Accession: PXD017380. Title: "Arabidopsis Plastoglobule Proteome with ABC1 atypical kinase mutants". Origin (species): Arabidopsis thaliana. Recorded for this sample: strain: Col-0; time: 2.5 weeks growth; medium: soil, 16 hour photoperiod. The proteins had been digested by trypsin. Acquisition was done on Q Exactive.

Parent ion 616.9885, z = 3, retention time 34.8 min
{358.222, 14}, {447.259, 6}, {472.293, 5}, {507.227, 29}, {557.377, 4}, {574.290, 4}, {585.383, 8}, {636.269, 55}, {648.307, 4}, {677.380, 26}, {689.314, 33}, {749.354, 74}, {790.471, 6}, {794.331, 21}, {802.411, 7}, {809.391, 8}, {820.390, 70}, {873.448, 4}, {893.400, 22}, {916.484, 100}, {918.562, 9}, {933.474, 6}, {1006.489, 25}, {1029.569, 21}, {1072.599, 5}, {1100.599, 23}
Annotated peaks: b8 = 916.484 | y6 = 749.354 | y7 = 820.390 | y5 = 636.269 | PFISED internal = 689.314 | y4 = 507.227 | b10 = 1100.599 | b9 = 1029.569 | b5 = 585.383 | y8 = 933.474 | b4 = 472.293 | y15^3 = 574.290
Rank 1: KVPFISEDIALEC[Carbamidomethyl]E[Methyl]GK (35%)
Neutral mass: 1847.944 Da